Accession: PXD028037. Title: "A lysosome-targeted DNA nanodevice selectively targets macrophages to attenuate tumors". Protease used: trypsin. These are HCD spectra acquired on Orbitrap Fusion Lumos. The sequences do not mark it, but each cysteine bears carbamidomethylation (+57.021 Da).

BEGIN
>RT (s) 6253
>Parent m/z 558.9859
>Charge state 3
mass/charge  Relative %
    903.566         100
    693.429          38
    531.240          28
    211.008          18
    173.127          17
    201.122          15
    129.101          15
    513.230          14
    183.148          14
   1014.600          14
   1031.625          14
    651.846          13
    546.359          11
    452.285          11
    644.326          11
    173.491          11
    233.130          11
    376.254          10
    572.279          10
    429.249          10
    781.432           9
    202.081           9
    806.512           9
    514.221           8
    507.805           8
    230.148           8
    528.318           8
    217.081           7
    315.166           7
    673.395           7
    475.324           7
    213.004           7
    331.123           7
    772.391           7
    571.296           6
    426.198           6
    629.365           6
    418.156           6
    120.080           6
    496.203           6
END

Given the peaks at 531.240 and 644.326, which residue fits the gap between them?
Peak-to-peak difference 113.086; matches leucine or isoleucine (L/I), residue mass 113.084.

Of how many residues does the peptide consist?
It has 15 residues.

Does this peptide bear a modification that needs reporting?
Modifications to report: none.

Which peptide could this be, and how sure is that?
LSESNIQPIFAVTKK [firm]

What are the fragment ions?
* 376.254 = y3+
* 475.324 = y4+
* 546.359 = y5+
* 693.429 = y6+
* 806.512 = y7+
* 903.566 = y8+
* 452.285 = y8++
* 1031.625 = y9+
* 673.395 = y12++
* 781.432 = y14++
* 201.122 = b2+
* 531.240 = b5+
* 644.326 = b6+
* 129.101 = y1-H2O+
* 1014.600 = y9-NH3+
* 507.805 = y9-NH3++
* 513.230 = b5-H2O+
* 173.127 = a2+
* 202.081 = int SN
* 217.081 = int SE
* 230.148 = int TK
* 315.166 = int SNI
* 331.123 = int ESN
* 418.156 = int SESN
* 429.249 = int PIFA
* 528.318 = int PIFAV
* 629.365 = int PIFAVT
* 120.080 = imm. F

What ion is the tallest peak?
Assignment for m/z 903.566: y8+, i.e. the last 8 residues (PIFAVTKK), charge 1+.

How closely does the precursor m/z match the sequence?
The calculated value is m/z 558.9857, and the resulting error is +0.4 ppm.

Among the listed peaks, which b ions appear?
b2, b5 and b6.